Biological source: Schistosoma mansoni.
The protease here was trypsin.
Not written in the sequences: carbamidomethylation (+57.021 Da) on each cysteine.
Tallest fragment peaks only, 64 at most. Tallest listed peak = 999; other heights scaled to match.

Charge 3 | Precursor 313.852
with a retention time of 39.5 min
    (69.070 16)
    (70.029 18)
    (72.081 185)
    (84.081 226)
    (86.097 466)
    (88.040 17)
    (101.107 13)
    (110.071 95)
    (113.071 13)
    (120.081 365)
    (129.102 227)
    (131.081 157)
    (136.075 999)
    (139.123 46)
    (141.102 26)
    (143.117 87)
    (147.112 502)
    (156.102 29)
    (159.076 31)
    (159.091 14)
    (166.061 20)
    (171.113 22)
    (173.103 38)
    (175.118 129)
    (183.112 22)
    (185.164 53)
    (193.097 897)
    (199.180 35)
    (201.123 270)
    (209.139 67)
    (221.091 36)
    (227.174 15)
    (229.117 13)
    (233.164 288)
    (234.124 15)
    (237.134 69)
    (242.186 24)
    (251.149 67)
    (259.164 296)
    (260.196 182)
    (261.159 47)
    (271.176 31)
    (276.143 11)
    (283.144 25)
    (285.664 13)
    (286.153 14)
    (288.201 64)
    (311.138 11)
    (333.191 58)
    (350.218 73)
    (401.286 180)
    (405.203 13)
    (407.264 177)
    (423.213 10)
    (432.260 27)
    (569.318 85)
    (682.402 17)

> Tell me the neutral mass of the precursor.
938.534 Da, the result of (m/z minus 1.00728) times 3.

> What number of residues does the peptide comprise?
8 residues in total.

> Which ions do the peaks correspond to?
  147.112 y1+ +K
  333.191 y2+ +W
  432.260 y3+ +V
  569.318 y4+ +H
  682.402 y5+ +I
  261.159 y6+++ +V
  159.076 b2+ +SA
  129.102 y1-H2O+
  131.081 a2+
  350.218 int(VIH)
  423.213 int(HVW)
  72.081 Imm-V
  84.081 Imm-K-NH3
  86.097 Imm-L/I
  101.107 Imm-K
  110.071 Imm-H
  159.091 Imm-W

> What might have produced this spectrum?
SAVIHVWK
Assignment confidence: almost certain, 99%